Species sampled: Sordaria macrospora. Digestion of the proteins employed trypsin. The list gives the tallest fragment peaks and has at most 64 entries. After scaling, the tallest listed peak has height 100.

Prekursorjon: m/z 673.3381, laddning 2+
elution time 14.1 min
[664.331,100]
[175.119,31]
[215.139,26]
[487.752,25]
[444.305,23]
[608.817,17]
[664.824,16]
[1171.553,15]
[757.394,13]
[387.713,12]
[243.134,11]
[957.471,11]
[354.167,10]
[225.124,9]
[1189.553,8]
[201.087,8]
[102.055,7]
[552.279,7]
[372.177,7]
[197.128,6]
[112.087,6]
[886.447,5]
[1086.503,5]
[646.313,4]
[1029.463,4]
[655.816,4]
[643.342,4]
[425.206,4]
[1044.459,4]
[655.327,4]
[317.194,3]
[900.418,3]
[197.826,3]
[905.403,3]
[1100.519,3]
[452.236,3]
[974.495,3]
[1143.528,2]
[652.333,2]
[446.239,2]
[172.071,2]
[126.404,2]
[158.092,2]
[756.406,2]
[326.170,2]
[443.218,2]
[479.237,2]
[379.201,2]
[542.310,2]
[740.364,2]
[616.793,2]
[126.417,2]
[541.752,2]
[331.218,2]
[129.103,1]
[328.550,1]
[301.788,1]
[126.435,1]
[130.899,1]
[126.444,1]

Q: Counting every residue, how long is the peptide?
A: Residues: 11.

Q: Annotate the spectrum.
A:
ion	m/z
y1 +R	175.119
y2 +R	331.218
y3 +L	444.305
y6(2+) +NTD	387.713
y7(2+) +E	452.236
y8 +A	974.495
y8(2+)	487.752
y9(2+) +E	552.279
y10(2+) +L	608.817
b2 +EL	243.134
b3 +E	372.177
b4 +A	443.218
b10	1171.553
y1-17	158.092
y4-17	542.310
y5-17	643.342
y6-18	756.406
y6-17	757.394
y6-17(2+)	379.201
y7-17	886.447
y8-17	957.471
y8-17(2+)	479.237
y9-17	1086.503
b2-18	225.124
b3-18	354.167
b4-18	425.206
a1	102.055
a2	215.139
prec-18(2+)	664.331
prec-17(2+)	664.824
EA internal	201.087
R-17 immonium	112.087

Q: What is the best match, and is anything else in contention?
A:
1. ELEAENTDLRR (99%)

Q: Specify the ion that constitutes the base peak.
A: The peak at m/z 664.331 is the ion prec-18(2+), which here means the whole peptide after loss of water.

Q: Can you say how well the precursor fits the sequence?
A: From the calculated m/z, 673.3390, an error of -1.3 ppm follows.

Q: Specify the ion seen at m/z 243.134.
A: The signal at m/z 243.134 corresponds to b2, namely the first 2 residues (EL), charge 1+.